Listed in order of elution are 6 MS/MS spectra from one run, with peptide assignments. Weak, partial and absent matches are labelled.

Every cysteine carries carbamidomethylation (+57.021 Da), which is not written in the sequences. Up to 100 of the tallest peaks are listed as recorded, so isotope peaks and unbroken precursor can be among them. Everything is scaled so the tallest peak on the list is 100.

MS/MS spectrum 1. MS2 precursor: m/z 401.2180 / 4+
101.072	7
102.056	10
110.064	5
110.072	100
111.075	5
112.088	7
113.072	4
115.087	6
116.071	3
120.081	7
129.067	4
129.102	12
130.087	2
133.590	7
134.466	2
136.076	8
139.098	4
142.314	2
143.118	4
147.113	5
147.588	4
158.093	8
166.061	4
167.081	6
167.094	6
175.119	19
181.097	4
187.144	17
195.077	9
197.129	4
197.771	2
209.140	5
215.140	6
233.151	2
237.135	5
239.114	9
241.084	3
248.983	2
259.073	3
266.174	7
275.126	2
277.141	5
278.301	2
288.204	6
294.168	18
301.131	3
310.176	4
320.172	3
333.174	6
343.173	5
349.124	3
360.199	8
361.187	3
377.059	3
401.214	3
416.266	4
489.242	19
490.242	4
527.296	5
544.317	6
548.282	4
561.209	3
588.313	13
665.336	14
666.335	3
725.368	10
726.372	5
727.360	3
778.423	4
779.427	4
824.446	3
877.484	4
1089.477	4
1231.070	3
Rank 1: RHLEEIVHVEQGR (0.99)
Mods: none
Bonds covered: 8 of 12
Labelled peaks: 101.072 imm. Q, 102.056 imm. E, 110.072 imm. H, 111.075 imm. H M+1, 112.088 imm. R-17, 147.588 b2^2, 158.093 y1-17, 175.119 y1, 209.140 internal VH-28, 237.135 internal VH, 266.174 a2, 277.141 b2-17, 294.168 b2, 333.174 b5^2, 343.173 y3-17, 360.199 y3, 489.242 y4, 490.242 y4 M+1, 588.313 y5, 665.336 b5, 666.335 b5 M+1, 725.368 y6, 726.372 y6 M+1, 778.423 b6, 779.427 b6 M+1, 824.446 y7, 877.484 b7

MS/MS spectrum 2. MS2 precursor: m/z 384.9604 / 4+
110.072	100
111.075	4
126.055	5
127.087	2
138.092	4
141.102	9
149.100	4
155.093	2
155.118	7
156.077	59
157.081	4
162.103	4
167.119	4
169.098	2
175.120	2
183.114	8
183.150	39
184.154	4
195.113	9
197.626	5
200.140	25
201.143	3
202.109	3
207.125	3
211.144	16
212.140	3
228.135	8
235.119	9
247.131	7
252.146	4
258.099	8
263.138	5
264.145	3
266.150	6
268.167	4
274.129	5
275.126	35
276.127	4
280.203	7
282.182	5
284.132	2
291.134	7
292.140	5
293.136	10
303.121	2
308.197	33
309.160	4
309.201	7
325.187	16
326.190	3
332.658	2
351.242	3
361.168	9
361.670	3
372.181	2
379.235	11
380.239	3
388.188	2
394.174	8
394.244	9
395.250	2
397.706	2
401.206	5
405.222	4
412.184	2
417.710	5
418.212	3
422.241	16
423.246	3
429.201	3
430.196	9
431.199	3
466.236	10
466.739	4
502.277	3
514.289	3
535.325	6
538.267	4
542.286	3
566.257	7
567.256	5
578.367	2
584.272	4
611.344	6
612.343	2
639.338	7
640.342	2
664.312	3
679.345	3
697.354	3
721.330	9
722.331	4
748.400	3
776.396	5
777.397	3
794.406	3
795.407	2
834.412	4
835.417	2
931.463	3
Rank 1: LFQVHTFEIFQK (0.80)
Labelled peaks: 110.072 imm. H, 111.075 imm. H M+1, 138.092 y2^2, 268.167 y4^2, 397.706 y6-17^2, 422.241 y3, 423.246 y3 M+1, 535.325 y4, 794.406 y6-17, 795.407 y6-17 M+1

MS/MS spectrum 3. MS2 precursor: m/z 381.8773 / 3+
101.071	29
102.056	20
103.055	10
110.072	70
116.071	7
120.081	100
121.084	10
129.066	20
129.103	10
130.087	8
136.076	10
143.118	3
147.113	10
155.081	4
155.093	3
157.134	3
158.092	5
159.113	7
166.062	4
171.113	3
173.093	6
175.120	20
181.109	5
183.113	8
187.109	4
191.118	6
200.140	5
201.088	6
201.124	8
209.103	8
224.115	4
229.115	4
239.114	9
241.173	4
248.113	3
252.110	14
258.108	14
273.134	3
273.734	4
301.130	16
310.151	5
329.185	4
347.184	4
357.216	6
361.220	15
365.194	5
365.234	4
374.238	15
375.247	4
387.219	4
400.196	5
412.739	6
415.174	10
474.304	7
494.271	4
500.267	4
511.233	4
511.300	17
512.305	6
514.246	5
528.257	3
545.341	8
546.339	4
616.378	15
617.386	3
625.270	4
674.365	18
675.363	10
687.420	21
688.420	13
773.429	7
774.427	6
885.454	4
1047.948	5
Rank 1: FATHAAALSVR (0.90)
Mods: none
Bonds covered: 7 of 10
Labelled peaks: 110.072 imm. H, 120.081 imm. F, 121.084 imm. F M+1, 155.081 internal AT-18, 158.092 y1-17, 159.113 internal SV-28, 173.093 internal AT, 175.120 y1, 181.109 internal HA-28, 183.113 internal LS-18, 187.109 internal SV, 191.118 a2, 201.124 internal LS, 209.103 internal HA, 229.115 b4^2, 239.114 internal TH, 310.151 internal ATH, 361.220 y3, 412.739 y8^2, 474.304 y4, 528.257 b5, 545.341 y5, 616.378 y6, 617.386 y6 M+1, 687.420 y7, 688.420 y7 M+1
Further peaks fit a co-eluting peptide: IGAEVYHNLK (3+), giving 147.113 y1, 171.113 b2, 374.238 y3, 511.300 y4, 674.365 y5, 773.429 y6

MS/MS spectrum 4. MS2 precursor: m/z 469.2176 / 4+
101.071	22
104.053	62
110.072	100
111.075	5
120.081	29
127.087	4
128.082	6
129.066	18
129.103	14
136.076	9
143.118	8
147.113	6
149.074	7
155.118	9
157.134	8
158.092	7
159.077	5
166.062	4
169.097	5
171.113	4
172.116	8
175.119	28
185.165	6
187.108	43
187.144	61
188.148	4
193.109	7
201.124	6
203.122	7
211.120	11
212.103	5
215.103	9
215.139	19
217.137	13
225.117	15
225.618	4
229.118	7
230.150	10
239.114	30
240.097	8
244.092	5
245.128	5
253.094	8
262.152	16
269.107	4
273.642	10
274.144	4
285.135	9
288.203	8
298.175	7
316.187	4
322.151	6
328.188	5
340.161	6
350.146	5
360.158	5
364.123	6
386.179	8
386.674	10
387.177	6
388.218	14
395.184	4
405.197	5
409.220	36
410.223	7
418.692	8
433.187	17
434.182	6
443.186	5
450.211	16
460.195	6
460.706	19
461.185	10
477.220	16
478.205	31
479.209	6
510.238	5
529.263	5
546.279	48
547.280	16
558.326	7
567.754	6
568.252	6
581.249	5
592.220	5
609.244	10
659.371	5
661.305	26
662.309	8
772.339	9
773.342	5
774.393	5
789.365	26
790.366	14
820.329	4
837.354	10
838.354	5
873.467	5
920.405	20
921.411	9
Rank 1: QQTHMLDVMQDHFSR selected as M+1 (0.90)
Mods: none
Bonds covered: 9 of 14
Labelled peaks: 101.071 a1, 104.053 imm. M, 110.072 imm. H, 111.075 imm. H M+1, 120.081 imm. F, 158.092 y1-17, 175.119 y1, 187.108 internal DV-28, 201.124 internal LD-28, 215.103 internal DV, 229.118 internal LD, 239.114 b2-18, 240.097 b2-17, 244.092 internal QD, 245.128 y2-17, 253.094 internal DH, 262.152 y2, 269.107 internal HM, 273.642 y4^2, 274.144 y4^2 M+1, 285.135 internal HF, 322.151 y5-18^2, 328.188 internal LDV, 340.161 b3-18, 360.158 internal MLD, 386.179 y6-18^2, 386.674 y6-17^2, 387.177 y6-17^2 M+1, 395.184 y6^2, 409.220 y3, 410.223 y3 M+1, 418.692 b7-18^2, 460.706 y7^2, 478.205 b4-17, 479.209 b4-17 M+1, 510.238 y8^2, 546.279 y4, 547.280 y4 M+1, 567.754 y9^2, 568.252 y9^2 M+1, 609.244 b5-17, 661.305 y5, 662.309 y5 M+1, 772.339 y6-17, 773.342 y6-17 M+1, 789.365 y6, 790.366 y6 M+1, 837.354 b7-17, 838.354 b7-17 M+1, 920.405 y7, 921.411 y7 M+1

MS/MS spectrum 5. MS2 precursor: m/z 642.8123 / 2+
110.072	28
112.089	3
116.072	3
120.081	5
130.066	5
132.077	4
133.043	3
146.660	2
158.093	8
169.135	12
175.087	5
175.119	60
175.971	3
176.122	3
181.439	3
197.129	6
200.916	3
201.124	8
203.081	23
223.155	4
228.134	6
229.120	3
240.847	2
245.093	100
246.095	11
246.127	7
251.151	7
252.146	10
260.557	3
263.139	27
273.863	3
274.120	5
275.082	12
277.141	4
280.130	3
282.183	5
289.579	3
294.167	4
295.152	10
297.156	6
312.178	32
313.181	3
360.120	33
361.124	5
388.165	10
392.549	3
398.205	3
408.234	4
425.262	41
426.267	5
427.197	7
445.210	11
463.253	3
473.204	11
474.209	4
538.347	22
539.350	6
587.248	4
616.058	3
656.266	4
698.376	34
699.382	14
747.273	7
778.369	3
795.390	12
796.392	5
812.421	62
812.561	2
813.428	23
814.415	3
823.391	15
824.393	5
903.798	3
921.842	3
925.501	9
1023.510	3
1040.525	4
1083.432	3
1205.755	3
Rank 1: DPTCLCLLHR (0.99)
Mods: only the fixed ones
Bonds covered: 5 of 9
Labelled peaks: 110.072 imm. H, 112.089 imm. R-17, 133.043 imm. C(cam), 158.093 y1-17, 175.119 y1, 176.122 y1 M+1, 294.167 y2-18, 295.152 y2-17, 312.178 y2, 313.181 y2 M+1, 408.234 y3-17, 425.262 y3, 426.267 y3 M+1, 538.347 y4, 539.350 y4 M+1, 587.248 b5, 698.376 y5, 699.382 y5 M+1, 747.273 b6

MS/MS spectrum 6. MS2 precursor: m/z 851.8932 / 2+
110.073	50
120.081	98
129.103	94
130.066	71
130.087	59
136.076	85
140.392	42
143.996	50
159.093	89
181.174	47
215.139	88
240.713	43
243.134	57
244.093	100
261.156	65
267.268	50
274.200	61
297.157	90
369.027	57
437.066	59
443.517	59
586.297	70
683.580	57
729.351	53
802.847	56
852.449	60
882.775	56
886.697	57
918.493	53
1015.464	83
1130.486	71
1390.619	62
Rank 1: no peptide assigned

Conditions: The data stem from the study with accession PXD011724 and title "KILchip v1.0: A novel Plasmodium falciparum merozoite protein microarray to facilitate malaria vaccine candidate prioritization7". Conditions of this sample: organism: Plasmodium falciparum; strain: 3D7; material: purified recombinant protein; extract: in-solution trypsin/Lys-C digest. Proteins were digested with trypsin. Note that the instrument was Q Exactive.